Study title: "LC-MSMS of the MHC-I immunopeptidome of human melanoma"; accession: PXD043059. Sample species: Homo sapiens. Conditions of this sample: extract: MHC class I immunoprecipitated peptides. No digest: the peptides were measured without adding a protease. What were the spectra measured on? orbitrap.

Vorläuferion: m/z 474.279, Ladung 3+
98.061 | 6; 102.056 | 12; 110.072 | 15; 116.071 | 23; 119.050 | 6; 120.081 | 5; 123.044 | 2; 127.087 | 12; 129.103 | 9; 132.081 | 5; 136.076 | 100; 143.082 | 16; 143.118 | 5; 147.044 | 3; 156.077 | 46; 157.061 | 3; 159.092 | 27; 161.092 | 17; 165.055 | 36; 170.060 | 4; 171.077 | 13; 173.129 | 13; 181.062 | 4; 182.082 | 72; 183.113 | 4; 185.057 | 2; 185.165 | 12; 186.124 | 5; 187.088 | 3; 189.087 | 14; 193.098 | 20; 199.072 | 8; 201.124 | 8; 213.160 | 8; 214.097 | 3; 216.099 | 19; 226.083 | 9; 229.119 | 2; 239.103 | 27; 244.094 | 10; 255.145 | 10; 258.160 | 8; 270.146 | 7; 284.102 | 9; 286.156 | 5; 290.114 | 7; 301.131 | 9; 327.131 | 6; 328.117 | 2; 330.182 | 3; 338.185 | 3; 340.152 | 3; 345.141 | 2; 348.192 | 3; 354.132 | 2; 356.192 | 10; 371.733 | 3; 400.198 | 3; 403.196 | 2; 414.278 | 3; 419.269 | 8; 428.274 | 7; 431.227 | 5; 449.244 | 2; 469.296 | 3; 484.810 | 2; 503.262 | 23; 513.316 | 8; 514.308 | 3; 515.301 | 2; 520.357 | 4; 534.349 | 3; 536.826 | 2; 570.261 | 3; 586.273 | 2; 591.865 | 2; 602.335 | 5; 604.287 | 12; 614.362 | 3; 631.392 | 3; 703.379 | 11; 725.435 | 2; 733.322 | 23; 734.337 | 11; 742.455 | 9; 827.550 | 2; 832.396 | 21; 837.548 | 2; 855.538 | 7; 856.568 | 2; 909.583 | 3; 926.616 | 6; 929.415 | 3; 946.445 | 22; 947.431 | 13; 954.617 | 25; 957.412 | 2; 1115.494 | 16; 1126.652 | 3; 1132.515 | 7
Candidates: {"KLRDTKIVIDGY": "99%"}
Theoretical neutral mass: 1419.8086 Da
Cleavages seen: 8 of 11
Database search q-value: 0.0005
Measured neutral mass: 1419.815 Da
Fragment assignments: 182.082: y1, 239.103: y2, 354.132: y3, 513.316: b4, 614.362: b5, 742.455: b6, 371.733: b6^2, 855.538: b7, 428.274: b7^2, 954.617: b8, 534.349: b9^2, 591.865: b10^2, 503.262: y9-H2O^2, 725.435: b6-NH3, 419.269: b7-H2O^2, 469.296: b8-NH3^2, 827.550: a7, 926.616: a8, 136.076: Imm-Y